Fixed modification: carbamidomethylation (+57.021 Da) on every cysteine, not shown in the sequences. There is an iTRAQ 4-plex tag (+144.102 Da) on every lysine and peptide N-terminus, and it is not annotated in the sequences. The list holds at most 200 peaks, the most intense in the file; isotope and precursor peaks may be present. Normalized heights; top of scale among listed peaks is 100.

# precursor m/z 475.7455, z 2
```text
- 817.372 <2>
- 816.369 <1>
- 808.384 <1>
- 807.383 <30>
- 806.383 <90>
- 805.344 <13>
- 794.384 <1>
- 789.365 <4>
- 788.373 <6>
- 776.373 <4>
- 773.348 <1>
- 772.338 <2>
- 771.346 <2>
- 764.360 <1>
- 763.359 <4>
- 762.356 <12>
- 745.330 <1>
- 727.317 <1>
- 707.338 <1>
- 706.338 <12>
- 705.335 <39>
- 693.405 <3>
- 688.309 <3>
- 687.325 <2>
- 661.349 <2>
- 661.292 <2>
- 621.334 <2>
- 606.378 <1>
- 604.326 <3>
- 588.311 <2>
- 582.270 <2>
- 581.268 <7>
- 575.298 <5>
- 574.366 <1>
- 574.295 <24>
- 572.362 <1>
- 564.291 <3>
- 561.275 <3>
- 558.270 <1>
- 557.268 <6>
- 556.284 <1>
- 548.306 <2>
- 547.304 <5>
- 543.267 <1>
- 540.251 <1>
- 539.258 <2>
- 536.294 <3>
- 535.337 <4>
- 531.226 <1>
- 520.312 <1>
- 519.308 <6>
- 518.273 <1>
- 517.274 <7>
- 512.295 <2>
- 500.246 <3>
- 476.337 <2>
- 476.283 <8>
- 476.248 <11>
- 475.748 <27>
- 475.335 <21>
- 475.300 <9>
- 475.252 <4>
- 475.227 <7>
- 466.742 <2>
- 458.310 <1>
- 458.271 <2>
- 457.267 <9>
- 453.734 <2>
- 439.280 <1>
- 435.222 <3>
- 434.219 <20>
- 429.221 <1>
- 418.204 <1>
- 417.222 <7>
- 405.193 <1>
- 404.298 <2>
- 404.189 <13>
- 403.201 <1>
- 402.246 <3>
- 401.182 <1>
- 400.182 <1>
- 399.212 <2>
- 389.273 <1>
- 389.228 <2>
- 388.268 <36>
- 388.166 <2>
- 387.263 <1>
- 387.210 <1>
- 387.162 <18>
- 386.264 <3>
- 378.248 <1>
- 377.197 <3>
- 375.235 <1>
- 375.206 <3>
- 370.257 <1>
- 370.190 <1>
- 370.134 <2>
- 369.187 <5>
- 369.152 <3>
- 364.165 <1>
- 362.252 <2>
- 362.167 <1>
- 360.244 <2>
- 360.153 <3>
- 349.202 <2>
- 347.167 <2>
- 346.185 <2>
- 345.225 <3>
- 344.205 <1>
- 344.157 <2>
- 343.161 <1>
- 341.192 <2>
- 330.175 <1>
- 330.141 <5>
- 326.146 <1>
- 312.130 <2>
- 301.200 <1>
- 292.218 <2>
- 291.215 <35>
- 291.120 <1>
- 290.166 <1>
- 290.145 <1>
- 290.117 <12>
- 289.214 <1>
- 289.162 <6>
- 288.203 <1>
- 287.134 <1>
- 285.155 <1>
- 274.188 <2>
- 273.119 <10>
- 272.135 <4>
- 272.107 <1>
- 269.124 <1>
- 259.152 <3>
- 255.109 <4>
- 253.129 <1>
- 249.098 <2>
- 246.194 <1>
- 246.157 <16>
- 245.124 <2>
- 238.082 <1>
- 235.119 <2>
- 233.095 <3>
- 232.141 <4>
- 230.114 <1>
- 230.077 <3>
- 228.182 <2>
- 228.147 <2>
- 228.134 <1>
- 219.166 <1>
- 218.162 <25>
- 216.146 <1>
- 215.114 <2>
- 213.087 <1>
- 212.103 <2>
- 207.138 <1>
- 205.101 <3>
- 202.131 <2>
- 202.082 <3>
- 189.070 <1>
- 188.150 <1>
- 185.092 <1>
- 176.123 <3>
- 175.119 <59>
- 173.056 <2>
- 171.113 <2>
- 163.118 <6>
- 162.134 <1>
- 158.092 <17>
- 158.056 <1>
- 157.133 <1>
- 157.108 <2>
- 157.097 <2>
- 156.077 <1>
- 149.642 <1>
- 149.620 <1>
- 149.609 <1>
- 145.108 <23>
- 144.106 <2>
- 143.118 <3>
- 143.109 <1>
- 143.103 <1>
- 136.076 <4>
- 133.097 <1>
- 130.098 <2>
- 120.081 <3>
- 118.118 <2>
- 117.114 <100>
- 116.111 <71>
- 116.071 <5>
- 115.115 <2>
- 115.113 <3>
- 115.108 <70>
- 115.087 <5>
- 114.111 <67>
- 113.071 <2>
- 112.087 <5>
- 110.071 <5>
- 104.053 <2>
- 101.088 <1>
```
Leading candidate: TMGIGGDR
How sure: secure
PTMs: only the fixed ones | Precursor error: -0.9 ppm | Source protein: EF-hand domain-containing protein 1 (Efhc1, Q9D9T8) | Residues: 44-51 | Measured neutral mass: 949.476 Da | Cleavage: one end was not made by the enzyme
Ions assigned:
175.12  y1 +R
290.15  y2 +D
347.17  y3 +G
404.19  y4 +G
517.27  y5 +I
574.30  y6 +G
705.34  y7 +M
246.16  b1 +T
377.20  b2 +M
434.22  b3 +G
547.30  b4 +I
604.33  b5 +G
661.35  b6 +G
776.37  b7 +D
157.11  y1-18
158.09  y1-17
272.14  y2-18
273.12  y2-17
330.14  y3-17
387.16  y4-17
500.25  y5-17
556.28  y6-18
557.27  y6-17
687.33  y7-18
688.31  y7-17
218.16  a1
349.20  a2
519.31  a4
466.74  precursor-18^2
475.75  precursor^2
143.12  internal-GI-28
171.11  internal-GI
173.06  internal-GD
189.07  internal-MG
228.13  internal-GIG
230.08  internal-GGD
285.16  internal-GIGG
343.16  internal-IGGD
104.05  imm M
112.09  imm R-17
145.11  whole tag
114.11  tag reporter
115.11  tag reporter
115.11  tag reporter
115.12  tag reporter
116.11  tag reporter
117.11  tag reporter
118.12  tag reporter+i
176.12  y1+i
219.17  a1+i
388.17  y4-17+i
405.19  y4+i
435.22  b3+i
476.25  precursor^2+i
518.27  y5+i
520.31  a4+i
548.31  b4+i
558.27  y6-17+i
575.30  y6+i
706.34  y7+i
707.34  y7+2i

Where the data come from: The sample is from Mus musculus. enzyme=trypsin. MS instrument: Q Exactive.